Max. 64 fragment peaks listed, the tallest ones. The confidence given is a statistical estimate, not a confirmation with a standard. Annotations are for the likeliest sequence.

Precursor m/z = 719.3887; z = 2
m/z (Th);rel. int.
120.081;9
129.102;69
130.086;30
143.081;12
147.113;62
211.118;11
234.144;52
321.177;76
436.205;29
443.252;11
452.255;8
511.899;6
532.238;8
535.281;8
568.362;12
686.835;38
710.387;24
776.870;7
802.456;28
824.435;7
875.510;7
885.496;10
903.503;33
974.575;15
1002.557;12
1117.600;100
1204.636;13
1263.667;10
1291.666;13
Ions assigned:
120.08 immonium F
129.10 y1-H2O
130.09 y1-NH3
147.11 y1
211.12 b2-NH3
234.14 y2
321.18 y3
436.21 y4
443.25 b8-H2O++
452.26 b8++
568.36 b5
710.39 precursor-H2O++
802.46 b7
875.51 a8
885.50 b8-H2O
903.50 b8
1117.60 b10
1204.64 b11
1263.67 a12
1291.67 b12
Call: ARVLQSFTVDSSK
Estimated confidence: 0.99
Calculated monoisotopic mass: 1436.7623 Da | Mass error: +0.4 ppm | Bonds covered: 7 of 12 | From protein: Filamin-B (FLNB, O75369) | Location: 1437-1449 | Species: Homo sapiens | Measured neutral mass: 1436.763 Da

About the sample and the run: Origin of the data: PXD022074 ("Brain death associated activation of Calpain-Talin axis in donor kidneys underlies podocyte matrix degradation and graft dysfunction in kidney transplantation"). Source organism: Homo sapiens. Recorded for this sample: run type: fraction series; material: kidney cortex biopsy, pooled; fraction: gel slice 04. Peptides were produced with trypsin as the protease. The measurements were made on Q Exactive HF.